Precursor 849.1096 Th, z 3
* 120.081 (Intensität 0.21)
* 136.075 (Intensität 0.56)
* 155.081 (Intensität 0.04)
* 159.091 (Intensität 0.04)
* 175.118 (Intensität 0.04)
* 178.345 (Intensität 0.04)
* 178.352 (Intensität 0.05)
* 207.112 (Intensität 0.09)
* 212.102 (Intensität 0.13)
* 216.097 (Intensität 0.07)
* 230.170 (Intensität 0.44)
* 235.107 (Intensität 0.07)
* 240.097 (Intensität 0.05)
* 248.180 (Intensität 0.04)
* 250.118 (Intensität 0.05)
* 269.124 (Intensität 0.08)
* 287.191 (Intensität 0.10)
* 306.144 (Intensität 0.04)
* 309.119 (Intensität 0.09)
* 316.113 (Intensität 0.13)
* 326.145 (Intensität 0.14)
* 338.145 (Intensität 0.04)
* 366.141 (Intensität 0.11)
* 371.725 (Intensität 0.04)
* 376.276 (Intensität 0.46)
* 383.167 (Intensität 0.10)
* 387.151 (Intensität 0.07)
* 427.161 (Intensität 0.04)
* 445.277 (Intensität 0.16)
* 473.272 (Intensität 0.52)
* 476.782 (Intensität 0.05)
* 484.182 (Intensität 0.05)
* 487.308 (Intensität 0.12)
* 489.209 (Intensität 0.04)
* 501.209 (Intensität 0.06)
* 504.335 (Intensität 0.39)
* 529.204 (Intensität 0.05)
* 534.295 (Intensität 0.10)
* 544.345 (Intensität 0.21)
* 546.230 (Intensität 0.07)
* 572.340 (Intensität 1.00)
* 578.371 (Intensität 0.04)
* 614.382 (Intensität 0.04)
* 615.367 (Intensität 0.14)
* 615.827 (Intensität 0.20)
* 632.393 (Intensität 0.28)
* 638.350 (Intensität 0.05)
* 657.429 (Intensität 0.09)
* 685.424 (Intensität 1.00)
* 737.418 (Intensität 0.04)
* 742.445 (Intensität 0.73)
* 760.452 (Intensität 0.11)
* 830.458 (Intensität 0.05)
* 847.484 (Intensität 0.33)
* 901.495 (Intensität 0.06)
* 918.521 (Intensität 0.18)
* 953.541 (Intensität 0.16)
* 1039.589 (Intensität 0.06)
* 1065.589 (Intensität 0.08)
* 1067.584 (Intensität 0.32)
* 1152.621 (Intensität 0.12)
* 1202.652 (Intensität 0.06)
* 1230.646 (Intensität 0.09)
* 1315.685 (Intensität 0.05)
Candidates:
* (tmt)-GWVLGPNNYYSFASQQQK(tmt) - 99%
Chemical formula: C112[13C]8H175N27[15N]2O32
Share of listed intensity explained: 86%
Backbone bonds with an ion: 16 of 17
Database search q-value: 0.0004
Precursor neutral mass: 2544.307 Da
Stretches of unproven order: P6-N7
Fragment annotation:
685.42,b4
572.34,b3
742.45,b5
136.08,Y immonium
473.27,b2
376.28,y1
230.17,tag ion
504.34,y2
847.48,y5
1067.58,b8
632.39,y3
544.35,a3
120.08,F immonium
918.52,y6
445.28,a2
953.54,b7
615.37,y3-NH3
326.15,internal-PNN
212.10,internal-PN
1152.62,y8
487.31,y2-NH3
760.45,y4
287.19,b1
383.17,internal-GPNN
1230.65,b9
657.43,a4
207.11,internal-SF-CO
269.12,internal-GPN
1065.59,y7
235.11,internal-SF
216.10,internal-SQ
1202.65,a9
1039.59,a8
901.50,y6-NH3
1315.69,y9
830.46,y5-NH3
614.38,y3-H2O
155.08,internal-GP
306.14,internal-SFA
489.21,internal-PNNY
159.09,W immonium

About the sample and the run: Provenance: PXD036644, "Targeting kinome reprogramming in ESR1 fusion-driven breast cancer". Species in the dataset: Homo sapiens and Mus musculus. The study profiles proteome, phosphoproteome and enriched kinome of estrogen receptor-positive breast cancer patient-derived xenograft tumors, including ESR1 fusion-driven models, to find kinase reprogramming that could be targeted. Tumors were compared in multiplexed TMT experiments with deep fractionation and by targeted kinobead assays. Conditions of this sample: material: patient-derived xenograft tumor; clinical group: ER-positive breast cancer; fraction: 04. Proteins were subjected to digestion with trypsin. Instrument used: LTQ Orbitrap. Fragmentation used: HCD.